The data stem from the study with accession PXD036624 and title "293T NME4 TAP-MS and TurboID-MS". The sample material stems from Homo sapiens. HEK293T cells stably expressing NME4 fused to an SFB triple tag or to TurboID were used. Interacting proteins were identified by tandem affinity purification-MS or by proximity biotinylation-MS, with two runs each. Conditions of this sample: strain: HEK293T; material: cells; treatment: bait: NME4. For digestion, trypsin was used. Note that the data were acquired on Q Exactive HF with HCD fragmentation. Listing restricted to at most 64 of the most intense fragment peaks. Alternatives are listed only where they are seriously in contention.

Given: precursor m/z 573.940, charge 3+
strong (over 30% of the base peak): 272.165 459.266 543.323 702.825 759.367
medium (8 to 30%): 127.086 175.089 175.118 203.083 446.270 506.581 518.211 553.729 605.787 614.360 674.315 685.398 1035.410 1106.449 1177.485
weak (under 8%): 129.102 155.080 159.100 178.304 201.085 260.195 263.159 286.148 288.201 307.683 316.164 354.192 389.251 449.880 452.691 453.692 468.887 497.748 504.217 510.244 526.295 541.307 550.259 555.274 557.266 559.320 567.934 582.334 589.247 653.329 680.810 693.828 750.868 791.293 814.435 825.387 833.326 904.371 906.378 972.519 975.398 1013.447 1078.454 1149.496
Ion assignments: 175.118 y1, 288.201 y2, 389.251 y3, 446.270 y4, 543.323 y5, 272.165 y5²⁺, 614.360 y6, 307.683 y6²⁺, 685.398 y7, 814.435 y8, 972.519 y10, 605.787 y12²⁺, 674.315 y13²⁺, 702.825 y14²⁺, 468.887 y14³⁺, 759.367 y15²⁺, 506.581 y15³⁺, 550.259 y16³⁺, 203.083 b2, 316.164 b3, 510.244 b5, 906.378 b9, 453.692 b9²⁺, 1035.410 b10, 518.211 b10²⁺, 1106.449 b11, 553.729 b11²⁺, 1177.485 b12, 589.247 b12²⁺, 526.295 y5-NH3, 263.159 y5-H2O²⁺, 693.828 y14-H2O²⁺, 175.089 a2, 1078.454 a11, 1149.496 a12, 567.934 p-H2O³⁺, 127.086 int(PG-CO), 155.080 int(PG), 201.085 int(AE)
Potential peptides:
1. AMIGHTDSAEAAPGTIR with a sodium ion in place of a proton (+21.982 Da) (unlocalised) [fairly high, 90%]
Precursor neutral mass: 1718.798 Da